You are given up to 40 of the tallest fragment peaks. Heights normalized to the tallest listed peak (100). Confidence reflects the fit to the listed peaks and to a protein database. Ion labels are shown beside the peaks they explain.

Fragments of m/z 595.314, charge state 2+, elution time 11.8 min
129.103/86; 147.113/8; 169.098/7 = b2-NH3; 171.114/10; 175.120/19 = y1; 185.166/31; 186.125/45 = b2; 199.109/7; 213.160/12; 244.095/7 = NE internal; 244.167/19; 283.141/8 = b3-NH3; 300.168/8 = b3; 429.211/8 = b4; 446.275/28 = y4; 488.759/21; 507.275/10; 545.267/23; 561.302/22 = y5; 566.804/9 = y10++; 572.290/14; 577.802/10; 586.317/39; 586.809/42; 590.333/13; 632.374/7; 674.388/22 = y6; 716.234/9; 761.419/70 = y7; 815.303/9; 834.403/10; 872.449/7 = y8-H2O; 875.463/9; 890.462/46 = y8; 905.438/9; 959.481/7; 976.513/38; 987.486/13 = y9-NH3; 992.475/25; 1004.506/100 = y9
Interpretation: GKNESLDSALR
Probability correct: 99%
Other candidates: none close
Modifications: none | Calculated monoisotopic mass: 1188.6099 Da | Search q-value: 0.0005 | Species: Acididesulfobacillus acetoxydans | Peptide ends: one end was not made by the enzyme | Residues whose order the peaks leave open: S8-L10

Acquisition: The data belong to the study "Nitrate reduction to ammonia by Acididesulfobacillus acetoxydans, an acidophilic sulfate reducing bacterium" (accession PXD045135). Taxon: Acididesulfobacillus acetoxydans. The sample: strain: DSM 29876; material: cells; medium: anoxic basal medium with glycerol and yeast extract; time: mid-exponential phase; treatment: sulfate as electron acceptor (20 mM sulfate). Digestion was done with trypsin. Measured on Orbitrap Exploris 480 (HCD).